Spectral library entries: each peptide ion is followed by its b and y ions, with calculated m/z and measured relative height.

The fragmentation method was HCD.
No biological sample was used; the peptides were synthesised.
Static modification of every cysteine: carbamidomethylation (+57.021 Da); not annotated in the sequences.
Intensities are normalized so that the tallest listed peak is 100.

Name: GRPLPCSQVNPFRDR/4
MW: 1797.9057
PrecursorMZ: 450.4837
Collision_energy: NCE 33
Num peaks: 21
175.119 34 y(1)
214.130 10 b(2)
261.163 24 b(5)^2
290.146 2 y(2)
311.183 6 b(3)
341.179 5 b(6)^2
345.688 8 y(5)^2
402.709 10 y(6)^2
424.267 100 b(4)
452.243 27 y(7)^2
459.223 9 y(11)^3
498.258 2 b(9)^2
503.930 4 b(13)^3
516.273 24 y(8)^2
542.272 6 b(14)^3
559.789 83 y(9)^2
639.804 37 y(10)^2
681.350 4 b(6)
688.330 9 y(11)^2
690.368 7 y(5)
804.411 3 y(6)

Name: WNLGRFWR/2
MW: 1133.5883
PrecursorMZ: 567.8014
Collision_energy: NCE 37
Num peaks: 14
175.119 100 y(1)
301.130 50 b(2)
361.198 23 y(2)
414.214 8 b(3)
417.740 19 y(6)^2
474.762 27 y(7)^2
480.746 12 b(7)^2
508.267 31 y(3)
627.336 19 b(5)
721.389 8 y(5)
774.405 23 b(6)
834.473 12 y(6)
948.516 8 y(7)
960.484 27 b(7)

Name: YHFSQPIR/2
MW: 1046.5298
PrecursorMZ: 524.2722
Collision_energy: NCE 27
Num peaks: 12
175.119 4 y(1)
301.130 68 b(2)
385.256 7 y(3)
442.741 50 y(7)^2
448.198 15 b(3)
513.314 4 y(4)
535.230 1 b(4)
600.346 29 y(5)
663.289 3 b(5)
747.415 100 y(6)
873.425 1 b(7)
884.474 1 y(7)

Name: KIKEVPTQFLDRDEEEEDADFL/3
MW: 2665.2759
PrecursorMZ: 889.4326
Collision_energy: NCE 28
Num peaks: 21
132.102 7 y(1)
242.186 3 b(2)
279.170 42 y(2)
370.281 3 b(3)
394.197 3 y(3)
462.779 5 b(8)^2
499.324 3 b(4)
536.313 6 b(9)^2
592.856 4 b(10)^2
598.392 19 b(5)
728.420 3 b(12)^2
785.933 5 b(13)^2
850.454 10 b(14)^2
914.976 23 b(15)^2
924.551 3 b(8)
979.497 29 b(16)^2
1044.018 19 b(17)^2
1101.532 30 b(18)^2
1137.050 26 b(19)^2
1194.564 100 b(20)^2
1268.098 11 b(21)^2

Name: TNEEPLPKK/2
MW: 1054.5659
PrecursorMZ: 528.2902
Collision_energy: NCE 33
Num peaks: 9
147.113 45 y(1)
216.098 56 b(2)
345.140 18 b(3)
372.261 100 y(3)
474.183 11 b(4)
582.397 99 y(5)
711.440 24 y(6)
840.483 51 y(7)
954.525 10 y(8)

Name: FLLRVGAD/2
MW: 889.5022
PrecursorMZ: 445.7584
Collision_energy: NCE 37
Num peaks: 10
134.045 7 y(1)
205.082 3 y(2)
261.160 5 b(2)
262.103 2 y(3)
517.273 13 y(5)
530.345 5 b(4)
630.357 100 y(6)
686.435 4 b(6)
743.441 31 y(7)
757.472 2 b(7)

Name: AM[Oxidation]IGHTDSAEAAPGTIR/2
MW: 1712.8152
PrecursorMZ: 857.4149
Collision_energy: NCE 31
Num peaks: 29
175.119 16 y(1)
219.080 34 b(2)
288.203 4 y(2)
332.164 4 b(3)
389.185 4 b(4)
446.272 4 y(4)
526.244 16 b(5)
543.325 82 y(5)
614.362 26 y(6)
627.292 10 b(6)
663.326 39 y(13)^2
685.399 37 y(7)
691.837 27 y(14)^2
742.319 6 b(7)
748.379 23 y(15)^2
814.442 27 y(8)
821.896 4 y(16)^2
829.351 2 b(8)
885.479 21 y(9)
900.388 5 b(9)
972.511 51 y(10)
1029.431 4 b(10)
1087.538 61 y(11)
1100.468 5 b(11)
1171.505 15 b(12)
1188.585 100 y(12)
1325.644 21 y(13)
1382.666 28 y(14)
1495.750 7 y(15)

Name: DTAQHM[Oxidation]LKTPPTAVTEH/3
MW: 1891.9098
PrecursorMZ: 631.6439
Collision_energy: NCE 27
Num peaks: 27
156.077 58 y(1)
217.082 7 b(2)
377.690 7 y(7)^2
386.167 5 y(3)
426.217 100 y(8)^2
471.229 3 b(8)^2
476.740 7 y(9)^2
485.235 3 y(4)
521.753 30 b(9)^2
553.237 3 b(5)
556.273 3 y(5)
570.279 12 b(10)^2
657.320 5 y(6)
670.848 3 y(12)^2
700.272 5 b(6)
704.848 3 b(13)^2
739.377 12 y(13)^2
754.373 30 y(7)
803.406 5 y(14)^2
804.906 3 b(15)^2
813.356 8 b(7)
838.925 8 y(15)^2
851.426 33 y(8)
869.427 13 b(16)^2
941.451 10 b(8)
952.473 7 y(9)
1042.499 10 b(9)

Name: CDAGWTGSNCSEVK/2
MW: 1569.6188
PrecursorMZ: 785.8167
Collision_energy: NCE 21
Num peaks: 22
147.113 8 y(1)
246.181 8 y(2)
276.065 24 b(2)
347.102 27 b(3)
375.224 2 y(3)
404.123 20 b(4)
462.256 5 y(4)
590.203 39 b(5)
622.286 7 y(5)
648.288 8 y(12)^2
691.250 24 b(6)
736.329 9 y(6)
823.361 9 y(7)
835.304 3 b(8)
880.383 61 y(8)
981.431 100 y(9)
1109.378 2 b(10)
1167.510 21 y(10)
1224.531 32 y(11)
1295.568 18 y(12)
1325.452 6 b(12)
1424.521 6 b(13)

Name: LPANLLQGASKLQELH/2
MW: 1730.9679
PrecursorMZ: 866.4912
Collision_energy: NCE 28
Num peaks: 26
156.077 100 y(1)
211.144 4 b(2)
269.161 25 y(2)
282.181 4 b(3)
396.224 16 b(4)
398.203 6 y(3)
509.308 22 b(5)
526.262 5 y(4)
622.392 9 b(6)
639.346 5 y(5)
725.904 8 y(13)^2
732.414 6 b(14)^2
750.451 10 b(7)
761.423 4 y(14)^2
788.956 9 b(15)^2
809.949 25 y(15)^2
854.473 7 y(7)
878.509 4 b(9)
965.541 4 b(10)
982.532 24 y(9)
1110.590 10 y(10)
1223.674 19 y(11)
1336.758 4 y(12)
1463.822 10 b(14)
1521.838 3 y(14)
1576.906 14 b(15)